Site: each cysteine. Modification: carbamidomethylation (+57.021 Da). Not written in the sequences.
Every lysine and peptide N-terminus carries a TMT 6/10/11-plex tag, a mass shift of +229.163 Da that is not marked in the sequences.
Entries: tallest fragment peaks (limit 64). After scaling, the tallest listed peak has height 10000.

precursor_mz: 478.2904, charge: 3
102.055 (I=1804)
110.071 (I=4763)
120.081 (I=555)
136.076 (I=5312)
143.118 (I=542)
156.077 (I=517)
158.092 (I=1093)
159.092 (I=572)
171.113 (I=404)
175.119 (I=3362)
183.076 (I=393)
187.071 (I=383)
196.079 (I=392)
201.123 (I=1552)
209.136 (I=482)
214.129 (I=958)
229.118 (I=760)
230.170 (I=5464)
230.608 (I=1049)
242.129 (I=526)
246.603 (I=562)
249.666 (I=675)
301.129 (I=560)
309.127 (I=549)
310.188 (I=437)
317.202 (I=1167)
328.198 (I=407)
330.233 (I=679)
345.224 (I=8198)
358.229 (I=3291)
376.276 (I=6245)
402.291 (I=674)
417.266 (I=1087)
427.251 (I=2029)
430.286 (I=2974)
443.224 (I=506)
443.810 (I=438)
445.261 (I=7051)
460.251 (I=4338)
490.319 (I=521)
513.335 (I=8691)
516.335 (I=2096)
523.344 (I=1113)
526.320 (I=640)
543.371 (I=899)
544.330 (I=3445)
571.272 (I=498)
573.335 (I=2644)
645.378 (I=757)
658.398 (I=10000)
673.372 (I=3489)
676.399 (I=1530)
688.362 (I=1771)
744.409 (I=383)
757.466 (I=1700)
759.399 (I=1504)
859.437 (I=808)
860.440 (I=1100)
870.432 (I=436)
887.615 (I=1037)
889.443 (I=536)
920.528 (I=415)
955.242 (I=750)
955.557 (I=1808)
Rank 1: SIIDVYHK
Confidence: secure, 99%
Competing matches: none close
Modified residues: only the fixed ones
Molecular formula: C61[13C]8H111N13[15N]2O17
Matched intensity: 41%
Bonds covered: 7 of 7
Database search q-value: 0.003
Protein: Protein S100-A8 (S100A8, P05109)
Residues: 11-18
Measured neutral mass: 1431.849 Da
Peptide ends: one end was not made by the enzyme
Residues the ladder does not order: none
Fragment assignments:
376.276	y1
513.335	y2
676.399	y3
317.202	b1
430.286	b2
543.371	b3
658.398	b4
757.466	b5
920.528	b6
402.291	a2
110.071	immonium H
136.076	immonium Y
230.170	intact tag

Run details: Sampled organism(s): Homo sapiens. The sample: material: esophageal biopsy; multiplexed: Barrett's esophagus, paired adjacent normal and non-Barrett's control biopsies. Enzyme used for proteolysis: trypsin. For these measurements the instrument was Q Exactive HF-X. Charge deconvolution was applied to those fragments whose charge was readable.